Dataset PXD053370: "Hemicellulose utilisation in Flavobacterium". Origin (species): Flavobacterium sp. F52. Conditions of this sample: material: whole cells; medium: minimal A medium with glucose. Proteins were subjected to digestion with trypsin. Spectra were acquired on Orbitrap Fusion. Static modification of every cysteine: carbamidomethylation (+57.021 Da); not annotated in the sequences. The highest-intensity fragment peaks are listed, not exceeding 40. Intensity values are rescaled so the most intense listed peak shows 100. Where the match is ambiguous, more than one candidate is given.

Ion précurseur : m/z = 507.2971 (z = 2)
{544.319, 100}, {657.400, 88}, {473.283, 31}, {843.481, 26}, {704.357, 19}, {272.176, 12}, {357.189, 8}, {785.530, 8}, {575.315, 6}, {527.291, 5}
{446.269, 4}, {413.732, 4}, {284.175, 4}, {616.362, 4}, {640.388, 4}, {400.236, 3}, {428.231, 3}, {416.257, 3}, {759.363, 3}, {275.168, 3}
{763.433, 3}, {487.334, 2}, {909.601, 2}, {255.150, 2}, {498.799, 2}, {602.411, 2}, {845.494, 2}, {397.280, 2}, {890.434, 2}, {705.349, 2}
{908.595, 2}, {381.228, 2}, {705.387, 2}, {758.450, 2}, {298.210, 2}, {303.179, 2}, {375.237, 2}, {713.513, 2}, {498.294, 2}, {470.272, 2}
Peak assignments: 303.179 is y(2), 416.257 is y(3), 473.283 is y(4), 544.319 is y(5), 657.400 is y(6), 843.481 is y(7), 357.189 is b(3), 470.272 is b(4), 527.291 is y(5)-17, 640.388 is y(6)-17, 413.732 is y(7)-17^2, 498.294 is precursor-18^2
Suggested sequence: GLWIAGLQR 85%; GLWIAGIQR 15%
The sequence fits with Ile and with Leu.
PTMs: none | Monoisotopic mass: 1012.5818 Da | Explained intensity: 73% | Observed mass: 1012.580 Da